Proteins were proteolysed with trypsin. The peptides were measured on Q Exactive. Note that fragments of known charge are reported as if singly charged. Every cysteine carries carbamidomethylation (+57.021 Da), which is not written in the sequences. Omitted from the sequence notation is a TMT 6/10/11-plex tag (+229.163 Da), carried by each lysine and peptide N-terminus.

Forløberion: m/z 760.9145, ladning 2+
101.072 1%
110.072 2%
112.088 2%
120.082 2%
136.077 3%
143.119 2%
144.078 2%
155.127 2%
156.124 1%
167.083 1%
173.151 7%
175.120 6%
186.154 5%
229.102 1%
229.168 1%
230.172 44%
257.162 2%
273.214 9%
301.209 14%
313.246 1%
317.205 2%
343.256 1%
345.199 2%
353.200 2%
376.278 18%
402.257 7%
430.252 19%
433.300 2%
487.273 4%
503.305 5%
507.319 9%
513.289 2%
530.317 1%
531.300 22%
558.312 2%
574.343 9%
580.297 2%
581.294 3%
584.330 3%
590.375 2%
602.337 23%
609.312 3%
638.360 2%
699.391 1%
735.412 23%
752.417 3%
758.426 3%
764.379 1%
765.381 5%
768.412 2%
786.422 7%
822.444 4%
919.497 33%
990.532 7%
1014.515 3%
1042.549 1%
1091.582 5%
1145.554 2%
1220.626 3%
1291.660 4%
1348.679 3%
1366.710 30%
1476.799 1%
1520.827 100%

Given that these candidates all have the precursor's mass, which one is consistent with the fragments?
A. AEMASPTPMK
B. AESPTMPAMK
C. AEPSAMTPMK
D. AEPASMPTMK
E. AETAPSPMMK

The answer is E, AETAPSPMMK. Matching the b and y ions to the spectrum gives 8 for A, 8 for B, 8 for C, 8 for D and 17 for E.

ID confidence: very strong, 99%
Assigned peaks: 376.278 is y1 +K | 507.319 is y2 +M | 638.360 is y3 +M | 735.412 is y4 +P | 822.444 is y5 +S | 919.497 is y6 +P | 990.532 is y7 +A | 1091.582 is y8 +T | 1220.626 is y9 +E | 301.209 is b1 +A | 430.252 is b2 +E | 531.300 is b3 +T | 602.337 is b4 +A | 699.391 is b5 +P | 786.422 is b6 +S | 1014.515 is b8 +PM | 1145.554 is b9 +M | 513.289 is b3-18 | 584.330 is b4-18 | 768.412 is b6-18 | 273.214 is a1 | 402.257 is a2 | 503.305 is a3 | 574.343 is a4 | 758.426 is a6 | 1520.827 is parent | 229.102 is int(PM) | 230.172 is whole tag